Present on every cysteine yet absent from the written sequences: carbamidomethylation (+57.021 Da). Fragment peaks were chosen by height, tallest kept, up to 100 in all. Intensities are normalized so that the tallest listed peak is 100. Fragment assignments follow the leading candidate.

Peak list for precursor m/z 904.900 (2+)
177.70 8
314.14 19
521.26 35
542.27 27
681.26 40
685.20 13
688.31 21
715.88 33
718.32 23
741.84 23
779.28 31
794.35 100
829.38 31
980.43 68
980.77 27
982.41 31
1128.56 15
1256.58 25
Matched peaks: 681.26 y6, 794.35 y7, 980.43 y8, 1256.58 y10, 741.84 y12^2+, 829.38 b7, 1128.56 b9, 314.14 int(SPE)
Best match: [-17.0265]-QQSPEYLWIGCSDSR [0.90]
Chemical formula: C78H113N21O27S | Monoisotopic mass: 1807.7835 Da | Cleavages seen: 5 of 14 | Precursor neutral mass: 1807.785 Da | Order not shown by the fragments: Q1-S3, P4-E5, Y6-L7, G10-R15

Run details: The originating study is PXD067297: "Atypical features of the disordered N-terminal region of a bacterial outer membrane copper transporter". This one is from Caulobacter vibrioides NA1000. Recorded for this sample: strain: NA1000; medium: PYE. Proteolysis: trypsin. The experiment used timsTOF Pro as its mass spectrometer.